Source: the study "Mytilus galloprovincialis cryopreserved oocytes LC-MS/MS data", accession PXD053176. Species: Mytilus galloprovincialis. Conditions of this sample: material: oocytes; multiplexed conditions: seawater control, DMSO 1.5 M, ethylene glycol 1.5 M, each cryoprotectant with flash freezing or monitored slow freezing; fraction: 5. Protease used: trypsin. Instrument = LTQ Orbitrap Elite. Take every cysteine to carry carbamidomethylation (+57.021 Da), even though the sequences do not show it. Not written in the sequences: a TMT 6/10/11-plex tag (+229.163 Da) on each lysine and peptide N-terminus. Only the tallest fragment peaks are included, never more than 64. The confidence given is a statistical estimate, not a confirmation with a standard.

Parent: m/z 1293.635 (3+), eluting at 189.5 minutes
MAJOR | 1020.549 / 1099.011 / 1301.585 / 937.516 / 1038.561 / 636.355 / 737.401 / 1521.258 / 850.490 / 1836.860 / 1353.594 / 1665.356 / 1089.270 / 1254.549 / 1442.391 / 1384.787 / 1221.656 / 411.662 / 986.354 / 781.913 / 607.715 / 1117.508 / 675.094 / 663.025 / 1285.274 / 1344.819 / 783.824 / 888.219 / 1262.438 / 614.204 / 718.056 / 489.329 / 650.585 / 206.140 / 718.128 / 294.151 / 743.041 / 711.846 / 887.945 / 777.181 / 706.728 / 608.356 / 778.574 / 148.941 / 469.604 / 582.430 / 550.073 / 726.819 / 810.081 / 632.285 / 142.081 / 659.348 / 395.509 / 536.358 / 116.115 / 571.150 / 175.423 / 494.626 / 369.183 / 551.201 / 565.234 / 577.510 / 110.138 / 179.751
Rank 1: YSGVTLSTPSLTVLNTDADDQAVYTCFAENAIGR (0.60)
Precursor neutral mass: 3877.883 Da
What each peak is: y_6 (659.348); y_11 (1301.585); b_4 (636.355); b_5 (737.401); b_6 (850.490); b_7 (937.516); b_8 (1038.561); b_8-H2O (1020.549); a_4 (608.356)